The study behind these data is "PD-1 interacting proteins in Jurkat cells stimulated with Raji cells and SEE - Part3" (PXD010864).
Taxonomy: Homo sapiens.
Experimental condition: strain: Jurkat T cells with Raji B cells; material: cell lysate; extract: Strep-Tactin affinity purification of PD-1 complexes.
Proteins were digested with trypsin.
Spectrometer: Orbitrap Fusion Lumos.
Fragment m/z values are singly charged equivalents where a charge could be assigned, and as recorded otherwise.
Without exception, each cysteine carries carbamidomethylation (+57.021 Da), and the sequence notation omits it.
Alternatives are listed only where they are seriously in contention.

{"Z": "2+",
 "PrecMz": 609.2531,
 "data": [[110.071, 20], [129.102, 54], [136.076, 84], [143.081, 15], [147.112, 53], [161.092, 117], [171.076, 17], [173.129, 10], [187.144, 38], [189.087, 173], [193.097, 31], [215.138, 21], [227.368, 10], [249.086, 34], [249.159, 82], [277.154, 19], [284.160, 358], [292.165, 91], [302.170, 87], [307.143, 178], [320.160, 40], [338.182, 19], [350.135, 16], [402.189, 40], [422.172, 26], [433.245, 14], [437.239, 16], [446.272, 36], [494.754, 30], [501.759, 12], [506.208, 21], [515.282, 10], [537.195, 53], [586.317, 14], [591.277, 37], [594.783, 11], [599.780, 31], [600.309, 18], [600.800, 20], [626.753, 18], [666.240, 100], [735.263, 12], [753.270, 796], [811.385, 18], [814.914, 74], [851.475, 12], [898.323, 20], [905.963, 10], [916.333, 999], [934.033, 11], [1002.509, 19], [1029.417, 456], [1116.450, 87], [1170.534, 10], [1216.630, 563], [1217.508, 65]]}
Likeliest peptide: TSLYSEDDCK, 0.99
Modified residues: only the fixed ones; Elemental formula: C49H76N12O22S; Precursor error: -0.1 ppm; Matched intensity: 73%; Source protein: Acetyl-CoA carboxylase 2 (ACACB, O00763); Species: Homo sapiens; Measured neutral mass: 1216.492 Da; Order not shown by the fragments: none
Peak labels: y1 = 147.112, y2 = 307.143, y3 = 422.172, y4 = 537.195, y5 = 666.240, y6 = 753.270, y7 = 916.333, y8 = 1029.417, y9 = 1116.450, b2 = 189.087, b3 = 302.170, y1-H2O = 129.102, y6-H2O = 735.263, y7-H2O = 898.323, y8-H2O 2+ = 506.208, b2-H2O = 171.076, b3-H2O = 284.160, a2 = 161.092, LY-CO internal = 249.159, LY internal = 277.154, immonium Y = 136.076